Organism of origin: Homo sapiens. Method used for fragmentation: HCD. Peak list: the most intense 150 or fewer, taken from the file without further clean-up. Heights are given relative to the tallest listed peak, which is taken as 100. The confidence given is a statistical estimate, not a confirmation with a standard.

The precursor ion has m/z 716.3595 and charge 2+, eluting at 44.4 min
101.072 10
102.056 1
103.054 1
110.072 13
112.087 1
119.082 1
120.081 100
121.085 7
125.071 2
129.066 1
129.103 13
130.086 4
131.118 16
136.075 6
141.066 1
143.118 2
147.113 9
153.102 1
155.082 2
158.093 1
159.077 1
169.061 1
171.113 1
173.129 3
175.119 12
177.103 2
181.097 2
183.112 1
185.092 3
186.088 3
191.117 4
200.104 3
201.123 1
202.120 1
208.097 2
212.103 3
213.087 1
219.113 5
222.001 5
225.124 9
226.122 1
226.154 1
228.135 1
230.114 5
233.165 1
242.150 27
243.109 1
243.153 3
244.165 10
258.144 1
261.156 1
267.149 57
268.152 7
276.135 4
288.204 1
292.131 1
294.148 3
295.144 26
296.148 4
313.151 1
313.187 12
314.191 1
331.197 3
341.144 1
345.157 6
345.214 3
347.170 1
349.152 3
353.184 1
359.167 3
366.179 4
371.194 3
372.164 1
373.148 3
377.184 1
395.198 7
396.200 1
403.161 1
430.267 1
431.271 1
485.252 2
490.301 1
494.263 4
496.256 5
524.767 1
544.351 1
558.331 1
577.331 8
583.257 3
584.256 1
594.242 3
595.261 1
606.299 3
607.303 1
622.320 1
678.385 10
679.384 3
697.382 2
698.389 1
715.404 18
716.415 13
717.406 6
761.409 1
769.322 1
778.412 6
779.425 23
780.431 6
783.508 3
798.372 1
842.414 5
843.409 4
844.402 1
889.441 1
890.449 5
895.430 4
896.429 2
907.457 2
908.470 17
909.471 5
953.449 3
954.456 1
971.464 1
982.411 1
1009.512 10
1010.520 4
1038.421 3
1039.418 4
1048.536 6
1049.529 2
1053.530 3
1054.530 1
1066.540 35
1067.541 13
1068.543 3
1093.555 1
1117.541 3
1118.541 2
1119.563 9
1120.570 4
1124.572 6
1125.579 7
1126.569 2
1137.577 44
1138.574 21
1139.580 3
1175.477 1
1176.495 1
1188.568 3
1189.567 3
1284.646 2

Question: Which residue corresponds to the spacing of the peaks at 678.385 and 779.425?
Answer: The difference is 101.040, which corresponds to threonine (T), residue mass 101.048.

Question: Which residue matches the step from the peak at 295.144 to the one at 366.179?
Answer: A residue mass of 71.037, that of alanine (A), matches the observed gap of 71.035.

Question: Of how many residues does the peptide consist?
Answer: A total of 13 residues.

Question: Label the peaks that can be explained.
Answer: 175.119 y1 +R; 288.204 y2 +L; 490.301 y4 +TT; 577.331 y5 +S; 678.385 y6 +T; 779.425 y7 +T; 908.470 y8 +E; 1009.512 y9 +T; 1066.540 y10 +G; 1137.577 y11 +A; 1284.646 y12 +F; 295.144 b2 +FF; 366.179 b3 +A; 158.093 y1-NH3; 496.256 y9-H2O++; 1048.536 y10-H2O; 524.767 y10-H2O++; 1119.563 y11-H2O; 267.149 a2; 101.072 internal-AG-CO; 129.066 internal-AG; 141.066 internal-GT-H2O; 159.077 internal-GT; 191.117 internal-FA-CO; 212.103 internal-AGT-H2O; 219.113 internal-FA; 230.114 internal-AGT; 276.135 internal-FAG; 377.184 internal-FAGT; 102.056 immonium E; 112.087 immonium R-NH3; 120.081 immonium F; 121.085 immonium F isotope; 268.152 a2 isotope; 296.148 b2 isotope; 679.384 y6 isotope; 780.431 y7 isotope; 909.471 y8 isotope; 1010.520 y9 isotope; 1067.541 y10 isotope; 1068.543 y10 2nd isotope; 1120.570 y11-H2O isotope; 1138.574 y11 isotope; 1139.580 y11 2nd isotope

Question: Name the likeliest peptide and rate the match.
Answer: FFAGTETTSTTLR, probability 0.99

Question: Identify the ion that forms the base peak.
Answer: Ion: immonium F. m/z: 120.081. Corresponds to the immonium ion of phenylalanine.

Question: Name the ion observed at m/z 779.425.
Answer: m/z 779.425, ion y7, the last 7 residues (TTSTTLR), charge 1+.